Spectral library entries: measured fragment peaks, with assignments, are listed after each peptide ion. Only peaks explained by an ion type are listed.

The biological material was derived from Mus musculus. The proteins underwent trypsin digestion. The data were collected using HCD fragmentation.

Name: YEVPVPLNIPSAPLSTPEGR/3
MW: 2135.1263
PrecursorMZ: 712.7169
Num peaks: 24
169.134 11 internal-VP-CO
175.119 12 y(1)
183.149 18 internal-PL-CO
197.128 11 internal-VP
211.143 15 internal-PL
232.140 10 y(2)
265.117 16 a(2)
293.113 48 b(2)
325.187 44 internal-PLN
392.182 13 b(3)
428.728 14 y(8)++
438.270 25 internal-PLNI
458.235 17 y(4)
489.233 12 b(4)
556.289 15 y(11)++
559.285 10 y(5)
588.303 16 b(5)
646.315 34 y(6)
759.398 12 y(7)
856.452 72 y(8)
912.484 14 b(8)
1014.520 15 y(10)
1025.562 10 b(9)
1111.573 100 y(11)
Est. probability: 99%